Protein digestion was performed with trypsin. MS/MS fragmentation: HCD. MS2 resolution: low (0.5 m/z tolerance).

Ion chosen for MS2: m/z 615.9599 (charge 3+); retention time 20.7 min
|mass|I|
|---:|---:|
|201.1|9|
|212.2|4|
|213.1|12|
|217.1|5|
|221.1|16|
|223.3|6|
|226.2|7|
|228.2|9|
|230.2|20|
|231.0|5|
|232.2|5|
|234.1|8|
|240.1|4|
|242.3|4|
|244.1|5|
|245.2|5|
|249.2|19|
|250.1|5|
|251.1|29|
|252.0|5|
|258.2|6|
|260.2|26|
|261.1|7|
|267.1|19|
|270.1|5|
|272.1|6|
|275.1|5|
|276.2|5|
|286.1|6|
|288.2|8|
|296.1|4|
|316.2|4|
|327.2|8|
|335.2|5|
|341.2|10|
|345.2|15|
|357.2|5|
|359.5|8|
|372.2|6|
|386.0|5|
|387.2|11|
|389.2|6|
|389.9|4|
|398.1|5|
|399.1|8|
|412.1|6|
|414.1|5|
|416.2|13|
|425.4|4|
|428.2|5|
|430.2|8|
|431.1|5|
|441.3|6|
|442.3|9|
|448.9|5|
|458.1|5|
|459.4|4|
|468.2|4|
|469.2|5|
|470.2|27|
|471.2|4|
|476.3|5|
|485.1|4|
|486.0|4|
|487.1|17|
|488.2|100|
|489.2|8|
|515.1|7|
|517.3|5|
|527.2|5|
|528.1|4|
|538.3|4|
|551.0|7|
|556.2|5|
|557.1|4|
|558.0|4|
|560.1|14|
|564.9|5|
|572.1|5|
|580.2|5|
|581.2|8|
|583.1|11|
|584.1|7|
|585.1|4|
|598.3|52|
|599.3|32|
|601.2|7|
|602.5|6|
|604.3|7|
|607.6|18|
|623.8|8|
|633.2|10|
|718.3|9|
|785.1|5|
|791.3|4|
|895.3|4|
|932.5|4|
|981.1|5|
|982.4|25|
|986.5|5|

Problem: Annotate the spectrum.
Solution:
- b2-H2O, 249.2
- y2, 260.2
- b2, 267.1
- y9+++, 345.2
- y11+++, 416.2
- b3, 430.2
- y4, 476.3
- b4, 487.1
- b5-H2O, 583.1
- b5, 601.2
- y5, 604.3
- y6, 718.3
- y8, 932.5

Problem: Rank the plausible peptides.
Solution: EHYGNPDTDVNKTDIK, high